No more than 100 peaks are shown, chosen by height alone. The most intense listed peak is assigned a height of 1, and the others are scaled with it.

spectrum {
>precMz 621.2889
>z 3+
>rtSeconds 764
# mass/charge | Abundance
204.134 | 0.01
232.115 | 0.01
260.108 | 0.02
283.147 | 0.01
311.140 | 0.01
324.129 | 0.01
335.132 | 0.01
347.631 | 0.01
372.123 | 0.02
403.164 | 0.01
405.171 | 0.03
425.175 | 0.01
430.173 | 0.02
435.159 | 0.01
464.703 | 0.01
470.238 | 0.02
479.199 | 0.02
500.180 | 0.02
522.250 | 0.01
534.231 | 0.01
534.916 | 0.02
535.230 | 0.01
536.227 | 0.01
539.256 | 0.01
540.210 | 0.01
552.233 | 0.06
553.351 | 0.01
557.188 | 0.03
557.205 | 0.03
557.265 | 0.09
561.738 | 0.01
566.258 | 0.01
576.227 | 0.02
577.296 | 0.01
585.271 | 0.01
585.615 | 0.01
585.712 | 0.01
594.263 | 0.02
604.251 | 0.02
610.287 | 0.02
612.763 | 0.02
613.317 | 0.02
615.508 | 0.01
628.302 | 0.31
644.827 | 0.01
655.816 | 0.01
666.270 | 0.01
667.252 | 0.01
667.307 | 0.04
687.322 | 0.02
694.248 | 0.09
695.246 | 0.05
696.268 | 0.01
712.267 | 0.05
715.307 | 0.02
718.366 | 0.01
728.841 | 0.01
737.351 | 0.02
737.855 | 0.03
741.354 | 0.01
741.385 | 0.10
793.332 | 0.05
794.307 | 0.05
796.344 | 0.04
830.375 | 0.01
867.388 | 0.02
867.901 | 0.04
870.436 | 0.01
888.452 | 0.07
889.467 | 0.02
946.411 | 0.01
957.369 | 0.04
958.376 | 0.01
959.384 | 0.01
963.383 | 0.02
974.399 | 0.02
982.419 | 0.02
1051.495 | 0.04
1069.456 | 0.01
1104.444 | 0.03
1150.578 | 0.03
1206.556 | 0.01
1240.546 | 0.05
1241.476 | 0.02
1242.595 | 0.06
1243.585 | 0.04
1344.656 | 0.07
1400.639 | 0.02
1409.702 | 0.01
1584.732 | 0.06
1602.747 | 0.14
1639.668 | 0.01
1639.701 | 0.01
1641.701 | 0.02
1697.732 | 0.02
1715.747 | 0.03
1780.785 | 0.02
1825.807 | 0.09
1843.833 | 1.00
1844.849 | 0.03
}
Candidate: QMEEGHVYFIASHEGK
Confidence in the match: confident, 99%
PTMs: none; Precursor error: -0.9 ppm; Bonds covered: 13 of 15; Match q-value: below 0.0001; Protein match: GCN5-related N-acetyltransferase (Amuc_2172, B2UPV1); Position in protein: 52-67; Neutral mass: 1860.845 Da; Stretches of unproven order: G5-H6, H13-E14
Fragment ions: y2 204.13, y4 470.24, y5 557.27, y6 628.30, y7 741.39, y8 888.45, y9 1051.50, y10 1150.58, y12 1344.66, y13++ 737.35, y14 1602.75, y14+++ 534.92, y15++ 867.39, b2 260.11, b6 712.27, b8 974.40, b15 1715.75, y5-H2O 539.26, y6-H2O 610.29, y8-H2O 870.44, y13-NH3++ 728.84, y14-H2O 1584.73, b3-NH3 372.12, b4-H2O 500.18, b5-H2O 557.21, b6-H2O 694.25, b6-H2O++ 347.63, b7-H2O 793.33, b7-NH3 794.31, b8-NH3 957.37, b8-NH3++ 479.20, b9-NH3 1104.44, b9-H2O++ 552.23, b14-NH3 1641.70, b15-H2O 1697.73, a2 232.12, internal YF 311.14, internal EGH 324.13, internal ASHE 425.18, b6-H2O M+1 695.25, y13++ M+1 737.86, b8-NH3 M+1 958.38, b8-NH3 M+2 959.38

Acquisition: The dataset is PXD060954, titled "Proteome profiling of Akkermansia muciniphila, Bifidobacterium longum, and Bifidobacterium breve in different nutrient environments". The specimen is from Akkermansia muciniphila ATCC BAA-835. Digestion enzyme: trypsin. Measurements were performed with timsTOF Pro as the instrument.